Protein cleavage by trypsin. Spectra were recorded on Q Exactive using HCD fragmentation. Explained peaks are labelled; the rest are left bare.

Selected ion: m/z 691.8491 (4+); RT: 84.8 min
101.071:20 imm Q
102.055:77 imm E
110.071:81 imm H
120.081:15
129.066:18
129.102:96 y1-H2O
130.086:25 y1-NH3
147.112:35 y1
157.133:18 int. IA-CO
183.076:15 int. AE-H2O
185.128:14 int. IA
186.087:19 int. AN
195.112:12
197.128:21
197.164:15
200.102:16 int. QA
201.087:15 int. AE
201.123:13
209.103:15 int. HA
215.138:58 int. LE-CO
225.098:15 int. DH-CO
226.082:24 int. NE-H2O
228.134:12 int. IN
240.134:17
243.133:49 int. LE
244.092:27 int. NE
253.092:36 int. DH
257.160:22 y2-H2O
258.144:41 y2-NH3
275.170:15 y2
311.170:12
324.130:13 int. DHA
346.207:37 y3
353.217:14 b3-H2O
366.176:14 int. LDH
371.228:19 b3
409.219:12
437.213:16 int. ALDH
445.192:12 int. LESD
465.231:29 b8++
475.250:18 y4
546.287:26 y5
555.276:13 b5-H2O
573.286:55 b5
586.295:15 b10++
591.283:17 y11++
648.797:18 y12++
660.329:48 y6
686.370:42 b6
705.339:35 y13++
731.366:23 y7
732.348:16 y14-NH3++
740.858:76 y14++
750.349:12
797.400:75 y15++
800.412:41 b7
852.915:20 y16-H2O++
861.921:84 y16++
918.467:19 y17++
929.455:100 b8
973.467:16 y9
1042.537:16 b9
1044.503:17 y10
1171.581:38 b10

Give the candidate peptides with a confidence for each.
* KLESDINELEIALDHANQANAEAQK	firm, 99%

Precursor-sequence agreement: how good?
The m/z should be 691.8492 in theory, so the error is -0.1 ppm.

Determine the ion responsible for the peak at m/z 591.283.
The signal at m/z 591.283 is annotated y11++: the last 11 residues (HANQANAEAQK), charge 2+.

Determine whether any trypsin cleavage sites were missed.
The count is 1, after K1.